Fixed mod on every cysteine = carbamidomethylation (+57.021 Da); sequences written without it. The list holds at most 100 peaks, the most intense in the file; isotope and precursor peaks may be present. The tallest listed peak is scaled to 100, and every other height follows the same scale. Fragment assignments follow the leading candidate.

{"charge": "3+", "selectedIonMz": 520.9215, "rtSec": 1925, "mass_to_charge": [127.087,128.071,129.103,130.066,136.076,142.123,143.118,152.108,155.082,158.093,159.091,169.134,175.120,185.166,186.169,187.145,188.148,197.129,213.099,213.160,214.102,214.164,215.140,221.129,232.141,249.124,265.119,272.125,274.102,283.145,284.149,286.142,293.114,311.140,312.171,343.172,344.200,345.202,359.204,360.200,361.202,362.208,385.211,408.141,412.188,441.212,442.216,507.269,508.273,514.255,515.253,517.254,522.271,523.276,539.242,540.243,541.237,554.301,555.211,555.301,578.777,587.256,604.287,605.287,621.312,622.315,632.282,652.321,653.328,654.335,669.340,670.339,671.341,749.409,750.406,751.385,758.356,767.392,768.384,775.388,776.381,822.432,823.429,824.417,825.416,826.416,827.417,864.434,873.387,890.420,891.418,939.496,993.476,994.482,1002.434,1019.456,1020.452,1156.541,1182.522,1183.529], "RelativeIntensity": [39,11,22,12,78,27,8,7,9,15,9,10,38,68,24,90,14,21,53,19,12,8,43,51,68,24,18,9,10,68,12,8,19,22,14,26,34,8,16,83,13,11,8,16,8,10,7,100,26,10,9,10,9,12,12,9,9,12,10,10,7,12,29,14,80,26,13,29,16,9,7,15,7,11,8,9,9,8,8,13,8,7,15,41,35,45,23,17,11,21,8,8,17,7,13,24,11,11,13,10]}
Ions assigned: -
Sequence: unknown
Precursor neutral mass: 1559.743 Da

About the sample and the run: In terms of species, the sample is from Homo sapiens. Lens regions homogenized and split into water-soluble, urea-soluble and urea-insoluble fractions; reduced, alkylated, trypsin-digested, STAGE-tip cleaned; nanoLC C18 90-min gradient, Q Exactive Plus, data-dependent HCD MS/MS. Protease used: trypsin. The peptide ions were fragmented by HCD.